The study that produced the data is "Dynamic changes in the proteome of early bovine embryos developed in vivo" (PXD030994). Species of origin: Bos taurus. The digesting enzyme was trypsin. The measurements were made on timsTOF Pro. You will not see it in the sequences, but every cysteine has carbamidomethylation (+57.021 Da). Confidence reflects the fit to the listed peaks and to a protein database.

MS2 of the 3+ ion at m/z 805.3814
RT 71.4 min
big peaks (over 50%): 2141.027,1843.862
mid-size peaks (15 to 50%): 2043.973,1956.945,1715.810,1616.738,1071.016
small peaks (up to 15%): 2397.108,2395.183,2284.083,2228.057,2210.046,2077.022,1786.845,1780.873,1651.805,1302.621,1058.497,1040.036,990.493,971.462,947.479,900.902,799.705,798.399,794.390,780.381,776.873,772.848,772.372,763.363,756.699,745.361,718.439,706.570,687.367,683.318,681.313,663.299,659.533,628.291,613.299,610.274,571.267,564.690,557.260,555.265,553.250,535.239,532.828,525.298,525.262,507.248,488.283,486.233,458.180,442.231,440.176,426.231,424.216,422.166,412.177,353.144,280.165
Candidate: EGSPSLGAVGQEMLSHM[+15.9949]AQELAR - 0.99
Calculated monoisotopic mass: 2413.1366 Da
Precursor mass error: -5.9 ppm
Cleavages seen: 13 of 22
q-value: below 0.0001
Taxon: Bos taurus
Marked peaks:
353.144  b4-H2O
426.231  PSLGA internal
440.176  b5-H2O
458.180  b5
486.233  y8^2
488.283  y4
525.298  PSLGAV internal
553.250  b6-H2O
571.267  b6
610.274  b7-H2O
628.291  b7
681.313  b8-H2O
687.367  y6
780.381  b9-H2O
798.399  b9
799.705  precursor-NH3^3
971.462  y8
1058.497  y9
1071.016  y20^2
1302.621  y11
1616.738  y14
1651.805  y15-CH4SO
1715.810  y15
1786.845  y16
1843.862  y17
1956.945  y18
2043.973  y19
2077.022  y20-CH4SO
2141.027  y20
2210.046  y21-H2O
2228.057  y21